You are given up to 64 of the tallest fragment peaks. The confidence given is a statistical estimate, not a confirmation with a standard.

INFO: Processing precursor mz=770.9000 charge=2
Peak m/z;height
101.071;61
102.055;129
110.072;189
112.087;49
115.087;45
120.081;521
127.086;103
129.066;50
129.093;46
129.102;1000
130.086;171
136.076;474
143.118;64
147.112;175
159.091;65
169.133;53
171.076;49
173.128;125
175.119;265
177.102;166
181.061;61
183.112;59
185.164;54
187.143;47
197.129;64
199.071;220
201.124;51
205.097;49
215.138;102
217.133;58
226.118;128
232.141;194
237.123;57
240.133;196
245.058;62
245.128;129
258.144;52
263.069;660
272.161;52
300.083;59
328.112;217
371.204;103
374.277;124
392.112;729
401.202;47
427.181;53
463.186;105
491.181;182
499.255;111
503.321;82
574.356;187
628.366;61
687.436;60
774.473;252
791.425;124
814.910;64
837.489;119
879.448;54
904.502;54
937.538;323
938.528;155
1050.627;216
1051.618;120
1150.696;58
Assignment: M(ox)DEVLYSIAEKVK
How sure: 0.99
PTMs: oxidation on M1; Theoretical neutral mass: 1539.7854 Da; Error: +0.0 ppm; Protein's organism: Homo sapiens; Precursor neutral mass: 1539.785 Da; Stretches of unproven order: M1-D2, K11-V12
Peak labels: 129.10 is y(1)-H2O, 392.11 is b(3), 263.07 is b(2), 136.08 is immonium Y, 937.54 is y(8), 774.47 is y(7), 199.07 is b(2)-CH4SO, 328.11 is b(3)-CH4SO, 1050.63 is y(9), 574.36 is y(5), 491.18 is b(4), 147.11 is y(1), 130.09 is y(1)-NH3, 102.06 is immonium E, 374.28 is y(3), 463.19 is a(4), 503.32 is y(4), 245.06 is b(2)-H2O, 687.44 is y(6), 427.18 is b(4)-CH4SO, 272.16 is internal-SIA, 401.20 is internal-SIAE

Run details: Organism: Homo sapiens. Experimental condition: material: primary fibroblasts; treatment: untreated control; extract: nuclear protein fraction; method: LC-MS/MS Q Exactive, data-dependent, label-free. Enzymatic digestion was performed using trypsin. The fragmentation method was HCD.